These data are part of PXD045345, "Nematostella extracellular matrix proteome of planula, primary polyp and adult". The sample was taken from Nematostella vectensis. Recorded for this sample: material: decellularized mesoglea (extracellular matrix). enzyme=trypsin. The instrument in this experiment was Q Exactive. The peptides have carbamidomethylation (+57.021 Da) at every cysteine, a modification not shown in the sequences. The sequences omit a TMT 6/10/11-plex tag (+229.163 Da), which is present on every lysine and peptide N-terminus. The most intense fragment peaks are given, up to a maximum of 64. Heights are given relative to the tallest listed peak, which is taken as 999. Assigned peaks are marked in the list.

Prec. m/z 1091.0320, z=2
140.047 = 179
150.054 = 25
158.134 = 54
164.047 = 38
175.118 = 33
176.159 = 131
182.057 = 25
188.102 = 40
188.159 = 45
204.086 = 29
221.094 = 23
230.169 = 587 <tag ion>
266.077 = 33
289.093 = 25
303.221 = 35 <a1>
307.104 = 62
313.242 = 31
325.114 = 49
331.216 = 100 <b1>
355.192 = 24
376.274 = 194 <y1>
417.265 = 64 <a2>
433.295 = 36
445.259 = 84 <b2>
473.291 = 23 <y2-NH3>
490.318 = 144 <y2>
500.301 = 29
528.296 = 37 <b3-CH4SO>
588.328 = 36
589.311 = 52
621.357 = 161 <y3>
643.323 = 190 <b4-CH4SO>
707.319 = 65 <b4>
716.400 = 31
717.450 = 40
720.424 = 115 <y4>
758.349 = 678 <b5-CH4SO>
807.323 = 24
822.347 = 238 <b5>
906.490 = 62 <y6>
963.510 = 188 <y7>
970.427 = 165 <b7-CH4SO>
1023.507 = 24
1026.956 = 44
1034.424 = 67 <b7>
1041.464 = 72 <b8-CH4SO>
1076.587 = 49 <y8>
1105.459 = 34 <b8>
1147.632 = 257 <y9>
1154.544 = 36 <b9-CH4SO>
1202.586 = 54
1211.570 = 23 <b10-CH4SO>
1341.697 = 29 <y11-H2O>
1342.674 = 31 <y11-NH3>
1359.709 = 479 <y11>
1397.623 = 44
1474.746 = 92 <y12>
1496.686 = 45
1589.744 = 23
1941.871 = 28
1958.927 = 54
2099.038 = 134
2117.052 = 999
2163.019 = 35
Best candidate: TNM[+15.9949]DDPDALGGEVMNK
Estimated probability: 99%
Mods: oxidation on M3; Formula: C84[13C]8H151N21[15N]2O33S2; Calculated mass: 2180.0495 Da; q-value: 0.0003; Protein's organism: Nematostella vectensis; Observed mass: 2180.049 Da